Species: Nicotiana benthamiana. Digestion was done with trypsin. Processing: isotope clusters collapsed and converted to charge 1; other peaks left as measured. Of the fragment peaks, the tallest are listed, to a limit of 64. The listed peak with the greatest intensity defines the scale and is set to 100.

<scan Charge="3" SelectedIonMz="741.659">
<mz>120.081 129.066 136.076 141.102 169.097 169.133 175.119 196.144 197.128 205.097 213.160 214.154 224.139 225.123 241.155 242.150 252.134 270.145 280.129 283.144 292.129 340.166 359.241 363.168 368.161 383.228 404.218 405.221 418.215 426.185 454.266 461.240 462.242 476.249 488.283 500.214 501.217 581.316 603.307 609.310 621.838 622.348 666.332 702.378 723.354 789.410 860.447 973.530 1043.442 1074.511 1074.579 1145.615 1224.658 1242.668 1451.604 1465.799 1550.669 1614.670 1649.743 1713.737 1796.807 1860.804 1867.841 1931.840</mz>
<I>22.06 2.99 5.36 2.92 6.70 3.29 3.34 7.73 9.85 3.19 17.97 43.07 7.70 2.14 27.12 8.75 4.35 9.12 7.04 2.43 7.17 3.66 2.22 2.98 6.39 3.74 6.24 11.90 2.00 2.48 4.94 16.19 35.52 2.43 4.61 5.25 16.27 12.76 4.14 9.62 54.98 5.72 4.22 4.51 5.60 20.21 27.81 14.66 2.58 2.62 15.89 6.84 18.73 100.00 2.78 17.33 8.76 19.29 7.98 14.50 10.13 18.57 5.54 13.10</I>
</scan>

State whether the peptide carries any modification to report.
Yes, record oxidation on M8.

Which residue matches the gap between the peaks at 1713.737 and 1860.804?
The residue mass of phenylalanine (F) is 147.068, which matches the gap of 147.067.

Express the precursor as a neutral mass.
With 1.00728 as the proton mass, (m/z − 1.00728) × 3 = 2221.955 Da.

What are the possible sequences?
SGFAFVYM(ox)DDERDAEDAIR
ID confidence: confident

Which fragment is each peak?
mz,ion
120.081,imm F
1614.670,y13
1860.804,y15
1713.737,y14
1931.840,y16
1796.807,y15-CH4SO
1550.669,y13-CH4SO
1649.743,y14-CH4SO
292.129,b3
1867.841,y16-CH4SO
136.076,imm Y
603.307,y5
175.119,y1
363.168,b4
1451.604,y12
1074.511,y9
359.241,y3

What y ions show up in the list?
y1, y3, y5, y9, y12, y13, y14, y15 and y16.

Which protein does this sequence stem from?
Serine/arginine-rich splicing factor RS31-like isoform X1 (LOC104215740, A0A1U7VPW1, Nicotiana sylvestris), residues 35 to 53 (shared; other genes: 2).

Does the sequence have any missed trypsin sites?
Cleavage did not occur after R12; the total is 1.

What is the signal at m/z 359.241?
Identity of m/z 359.241: y3 - the last 3 residues (AIR), charge 1+.